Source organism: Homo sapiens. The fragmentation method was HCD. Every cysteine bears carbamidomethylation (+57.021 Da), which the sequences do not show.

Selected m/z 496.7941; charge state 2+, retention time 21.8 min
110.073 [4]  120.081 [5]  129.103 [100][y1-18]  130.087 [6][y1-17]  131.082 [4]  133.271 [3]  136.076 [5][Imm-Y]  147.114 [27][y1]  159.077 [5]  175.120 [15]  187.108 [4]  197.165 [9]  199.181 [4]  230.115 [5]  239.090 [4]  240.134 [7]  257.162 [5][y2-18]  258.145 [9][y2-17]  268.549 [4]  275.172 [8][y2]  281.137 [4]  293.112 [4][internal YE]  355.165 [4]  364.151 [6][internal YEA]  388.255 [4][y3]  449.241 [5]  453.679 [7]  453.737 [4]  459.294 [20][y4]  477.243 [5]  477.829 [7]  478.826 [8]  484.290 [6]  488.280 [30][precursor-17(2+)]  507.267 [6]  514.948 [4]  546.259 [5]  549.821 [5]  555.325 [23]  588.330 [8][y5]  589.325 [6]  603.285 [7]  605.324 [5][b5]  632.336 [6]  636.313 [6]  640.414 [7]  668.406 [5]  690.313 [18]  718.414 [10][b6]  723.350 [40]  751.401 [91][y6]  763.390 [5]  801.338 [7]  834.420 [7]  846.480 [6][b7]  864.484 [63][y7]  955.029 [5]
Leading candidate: KLYEALQK - 0.99
PTMs: none
Formula: C46H77N11O13
Calculated monoisotopic mass: 991.5702 Da
Backbone bonds with an ion: 7 of 7
Source protein: Cell growth regulator with RING finger domain protein 1 (CGRRF1, Q99675)
Precursor neutral mass: 991.574 Da
Stretches of unproven order: none